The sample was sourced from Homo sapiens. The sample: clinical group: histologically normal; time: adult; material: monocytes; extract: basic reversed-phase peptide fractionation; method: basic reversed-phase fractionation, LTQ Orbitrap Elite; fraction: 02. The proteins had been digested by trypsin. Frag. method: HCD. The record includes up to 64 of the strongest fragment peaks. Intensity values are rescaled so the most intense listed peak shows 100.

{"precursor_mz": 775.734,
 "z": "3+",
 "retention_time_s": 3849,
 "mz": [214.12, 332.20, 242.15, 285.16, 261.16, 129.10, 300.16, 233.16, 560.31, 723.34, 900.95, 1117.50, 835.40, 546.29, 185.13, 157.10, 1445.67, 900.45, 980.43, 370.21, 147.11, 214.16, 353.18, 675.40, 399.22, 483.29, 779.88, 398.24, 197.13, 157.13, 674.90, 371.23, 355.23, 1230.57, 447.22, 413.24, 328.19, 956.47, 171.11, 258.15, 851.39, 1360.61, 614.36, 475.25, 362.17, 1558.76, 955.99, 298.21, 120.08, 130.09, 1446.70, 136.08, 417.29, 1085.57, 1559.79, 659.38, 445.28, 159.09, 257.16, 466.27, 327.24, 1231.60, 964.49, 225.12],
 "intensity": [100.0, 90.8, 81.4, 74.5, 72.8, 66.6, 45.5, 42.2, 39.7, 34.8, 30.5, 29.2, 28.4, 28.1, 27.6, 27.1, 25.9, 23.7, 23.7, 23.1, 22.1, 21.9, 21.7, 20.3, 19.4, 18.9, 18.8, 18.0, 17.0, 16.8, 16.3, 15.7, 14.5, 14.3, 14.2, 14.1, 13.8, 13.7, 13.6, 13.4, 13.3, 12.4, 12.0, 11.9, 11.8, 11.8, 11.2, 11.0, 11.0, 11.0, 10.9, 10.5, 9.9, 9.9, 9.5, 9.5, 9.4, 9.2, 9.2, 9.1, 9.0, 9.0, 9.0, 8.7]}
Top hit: [Carbamyl]-IGALQLQLSQLHEQC[Carbamidomethyl]SSLEK
Conf.: confident, 99%
Not ruled out: none
Mods: carbamylation on the N-terminus and carbamidomethylation on C15
Formula: C98H165N29O34S
Source protein: RUN and FYVE domain-containing protein 1 (RUFY1, Q96T51)
Organism: Homo sapiens
Measured neutral mass: 2324.180 Da
Order not shown by the fragments: L6-Q7, S9-Q10, C15-E19
Peak identities:
129.10	a1
130.09	y1-NH3
147.11	y1
157.10	b1
157.13	internal AL-CO
185.13	internal AL
214.12	b2
214.16	internal LQ-CO
242.15	internal LQ
257.16	a3
258.15	y2-H2O
285.16	b3
355.23	internal LQL
362.17	y6++
370.21	internal QLQ
371.23	y3-H2O
398.24	b4
483.29	internal LQLQ
723.34	y6
779.88	y13++
835.40	y14-NH3++
851.39	y7
900.45	y15++
900.95	y15++ iso1
964.49	y16++
980.43	y8
1117.50	y9
1230.57	y10
1445.67	y12
1558.76	y13